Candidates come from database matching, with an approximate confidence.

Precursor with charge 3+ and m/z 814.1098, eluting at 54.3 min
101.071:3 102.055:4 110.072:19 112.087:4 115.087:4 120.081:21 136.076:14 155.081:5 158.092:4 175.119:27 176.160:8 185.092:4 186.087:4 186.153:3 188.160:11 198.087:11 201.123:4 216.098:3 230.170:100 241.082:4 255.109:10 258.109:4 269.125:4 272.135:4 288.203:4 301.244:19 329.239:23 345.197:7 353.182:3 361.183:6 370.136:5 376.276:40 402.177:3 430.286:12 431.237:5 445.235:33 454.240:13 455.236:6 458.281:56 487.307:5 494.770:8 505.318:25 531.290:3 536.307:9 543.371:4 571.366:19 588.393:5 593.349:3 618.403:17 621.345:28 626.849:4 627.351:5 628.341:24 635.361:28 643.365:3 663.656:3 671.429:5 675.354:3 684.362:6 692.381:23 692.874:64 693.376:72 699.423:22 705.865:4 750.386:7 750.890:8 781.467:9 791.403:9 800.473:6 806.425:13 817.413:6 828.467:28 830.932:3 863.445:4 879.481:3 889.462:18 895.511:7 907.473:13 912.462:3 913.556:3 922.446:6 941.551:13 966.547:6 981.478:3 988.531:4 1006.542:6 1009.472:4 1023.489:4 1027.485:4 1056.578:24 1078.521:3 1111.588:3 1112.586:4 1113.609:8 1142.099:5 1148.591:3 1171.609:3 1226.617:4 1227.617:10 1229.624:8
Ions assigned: y1 +K[TMT6plex] = 376.276, y2 +E = 505.318, y3 +I = 618.403, y4 +Y = 781.467, y5 +N = 895.511, y6 +A = 966.547, y7 +F = 1113.609, y8++ +R = 635.361, y9++ +D = 692.874, y10++ +N[Deamidated] = 750.386, b1 +[TMT6plex]-V = 329.239, b2 +E = 458.281, b3 +L = 571.366, b4 +Q = 699.423, b5 +E = 828.467, b6 +L = 941.551, b7 +N[Deamidated] = 1056.578, b8 +D = 1171.609, y2-H2O = 487.307, y8-NH3++ = 626.849, y9-NH3++ = 684.362, a1 = 301.244, a2 = 430.286, a3 = 543.371, a4 = 671.429, a5 = 800.473, a6 = 913.556, int(AN-CO) = 158.092, int(AN) = 186.087, int(QE) = 258.109, int(DR) = 272.135, Imm-Q = 101.071, Imm-E = 102.055, Imm-R-NH3 = 112.087, Imm-F = 120.081, Imm-Y = 136.076, intact tag = 230.170, y8-NH3++ iso1 = 627.351, y9++ iso1 = 693.376, y10++ iso1 = 750.890
Best hit: [TMT6plex]-VELQELN[Deamidated]DRFANYIEK[TMT6plex]
Confidence in the match: very strong
Monoisotopic mass: 2439.3051 Da
Precursor mass error: +1.0 ppm
Share of listed intensity explained: 60%
Cleavages seen: 15 of 15
Protein match: Desmin (Des, P31001)
Precursor neutral mass: 2439.308 Da
Order taken from the database: none

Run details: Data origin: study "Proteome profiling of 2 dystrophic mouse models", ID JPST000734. Species sampled: Mus musculus. Recorded for this sample: strain: C57BL/6 background; material: tibialis anterior muscle; health: mixed: healthy and Duchenne muscular dystrophy models; time: 80 weeks of age; multiplexed genotypes: wild type, mdx, mdx52 (3 mice each); fraction: IEF fraction 21. Enzyme: trypsin. Note that the data were acquired on Q Exactive with HCD fragmentation.